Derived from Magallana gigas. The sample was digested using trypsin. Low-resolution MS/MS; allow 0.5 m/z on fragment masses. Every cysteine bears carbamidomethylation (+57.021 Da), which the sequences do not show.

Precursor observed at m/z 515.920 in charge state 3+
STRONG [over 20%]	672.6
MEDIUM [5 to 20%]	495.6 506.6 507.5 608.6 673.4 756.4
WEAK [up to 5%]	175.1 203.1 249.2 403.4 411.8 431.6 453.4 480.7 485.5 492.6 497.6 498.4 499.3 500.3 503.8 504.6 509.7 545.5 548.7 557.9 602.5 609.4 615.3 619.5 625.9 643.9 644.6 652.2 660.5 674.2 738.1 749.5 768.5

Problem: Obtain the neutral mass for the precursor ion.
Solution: 1544.738 Da, i.e. (m/z − 1.00728) × 3.

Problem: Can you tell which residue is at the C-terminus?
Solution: Arginine (R).

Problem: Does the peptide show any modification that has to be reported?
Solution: No.

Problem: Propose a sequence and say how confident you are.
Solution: AMGALHIQFADSER
Est. probability: 99%
Alternative assignments: nothing close

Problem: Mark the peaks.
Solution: 203.1 b_2, 485.5 b_9 2+, 608.6 y_10 2+, 672.6 y_12 2+, 738.1 y_13 2+

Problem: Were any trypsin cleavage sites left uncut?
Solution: None were missed.

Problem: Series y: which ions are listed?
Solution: y10, y12 and y13.

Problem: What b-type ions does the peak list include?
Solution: b2 and b9.

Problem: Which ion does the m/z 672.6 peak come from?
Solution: The peak at m/z 672.6 is y_12 2+: the last 12 residues (GALHIQFADSER), charge 2+.